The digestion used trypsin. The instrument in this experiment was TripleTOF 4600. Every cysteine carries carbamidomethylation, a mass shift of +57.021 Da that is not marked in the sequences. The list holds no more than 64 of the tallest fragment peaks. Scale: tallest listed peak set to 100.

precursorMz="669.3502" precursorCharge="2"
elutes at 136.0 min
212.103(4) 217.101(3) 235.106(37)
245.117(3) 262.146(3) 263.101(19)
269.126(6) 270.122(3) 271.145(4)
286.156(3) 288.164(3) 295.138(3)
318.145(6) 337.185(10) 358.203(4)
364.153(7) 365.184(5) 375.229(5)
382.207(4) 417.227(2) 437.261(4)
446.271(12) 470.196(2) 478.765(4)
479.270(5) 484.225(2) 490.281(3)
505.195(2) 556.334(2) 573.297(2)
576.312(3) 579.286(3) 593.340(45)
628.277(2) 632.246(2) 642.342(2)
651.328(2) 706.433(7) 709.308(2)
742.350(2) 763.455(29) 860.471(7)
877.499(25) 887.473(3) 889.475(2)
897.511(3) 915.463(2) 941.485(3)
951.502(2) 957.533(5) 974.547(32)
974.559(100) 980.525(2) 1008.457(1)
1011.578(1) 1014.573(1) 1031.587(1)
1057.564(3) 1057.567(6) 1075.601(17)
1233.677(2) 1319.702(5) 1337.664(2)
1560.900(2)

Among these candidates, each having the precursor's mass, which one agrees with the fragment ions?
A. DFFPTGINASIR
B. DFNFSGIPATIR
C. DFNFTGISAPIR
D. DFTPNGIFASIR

DFTPNGIFASIR, labeled D. Matches among the b and y ions: 4 for A, 2 for B, 2 for C and 10 for D.

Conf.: 99%
Peak identities: [(593.340, "y5"), (235.106, "a2"), (974.547, "y9"), (763.455, "y7"), (877.499, "y8"), (263.101, "b2"), (1075.601, "y10"), (446.271, "y4"), (364.153, "b3"), (706.433, "y6"), (860.471, "y8-NH3"), (1057.567, "y10-H2O"), (269.126, "int(PNG)"), (957.533, "y9-NH3"), (479.270, "y9-NH3++"), (375.229, "y3"), (358.203, "y3-NH3"), (212.103, "int(PN)"), (478.765, "y9-H2O++"), (576.312, "y5-NH3")]